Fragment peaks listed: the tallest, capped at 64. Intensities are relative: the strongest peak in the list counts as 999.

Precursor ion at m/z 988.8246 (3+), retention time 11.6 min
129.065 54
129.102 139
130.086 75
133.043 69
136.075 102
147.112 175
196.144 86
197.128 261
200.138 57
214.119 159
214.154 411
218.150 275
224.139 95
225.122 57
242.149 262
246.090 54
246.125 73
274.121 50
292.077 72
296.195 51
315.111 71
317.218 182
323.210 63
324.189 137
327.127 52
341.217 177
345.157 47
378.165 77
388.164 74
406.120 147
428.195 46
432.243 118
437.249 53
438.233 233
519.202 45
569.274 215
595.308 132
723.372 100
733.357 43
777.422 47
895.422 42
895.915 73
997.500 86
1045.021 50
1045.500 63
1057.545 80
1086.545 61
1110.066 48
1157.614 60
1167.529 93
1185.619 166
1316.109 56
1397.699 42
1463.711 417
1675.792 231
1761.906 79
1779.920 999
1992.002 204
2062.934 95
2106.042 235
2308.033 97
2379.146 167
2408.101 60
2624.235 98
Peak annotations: 147.112 y1+ +K, 218.150 y2+ +A, 317.218 y3+ +V, 432.243 y4+ +D, 595.308 y5+ +Y, 1057.545 y9+, 777.422 y13++, 1779.920 y15+ +PE, 1992.002 y17+ +PD, 2106.042 y18+ +N, 1110.066 y19++ +I, 2379.146 y20+ +C(+57.02), 2624.235 y22+ +NM, 242.149 b2+ +QL, 341.217 b3+ +V, 129.102 y1-H2O+, 130.086 y1-NH3+, 200.138 y2-H2O+, 1761.906 y15-H2O+, 1045.021 y18-NH3++, 224.139 b2-H2O+, 225.122 b2-NH3+, 323.210 b3-H2O+, 324.189 b3-NH3+, 437.249 b4-H2O+, 438.233 b4-NH3+, 569.274 b5-NH3+, 1167.529 b10-H2O+, 1045.500 b18-H2O++, 1316.109 b22-NH3++, 214.154 a2+, 214.119 int. VN, 246.090 int. NM, 246.125 int. C(+57.02)I-CO, 274.121 int. C(+57.02)I, 292.077 int. MC(+57.02), 327.127 int. NPD, 345.157 int. VNM, 378.165 int. VYD, 388.164 int. C(+57.02)IN, 406.120 int. NMC(+57.02), 519.202 int. NMC(+57.02)I, 723.372 int. PDPEKR, 133.043 Imm-C(cam), 136.075 Imm-Y
Shortlist:
* QLVNMC(+57.02)INPDPEKRPDVTYVYDVAK: high, 99%
Modifications: carbamidomethylation on C6
Monoisotopic mass: 2963.4521 Da
Matched intensity: 75%
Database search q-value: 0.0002
Measured neutral mass: 2963.452 Da
Order not shown by the fragments: Q1-L2, N4-M5, P9-D10, P11-E12, K13-D16, V17-V20

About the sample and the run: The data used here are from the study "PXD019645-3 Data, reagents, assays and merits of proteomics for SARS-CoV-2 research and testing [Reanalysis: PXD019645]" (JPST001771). Sample details: material: cells. The digesting enzyme was trypsin. Measurements were performed with Orbitrap Fusion Lumos as the instrument.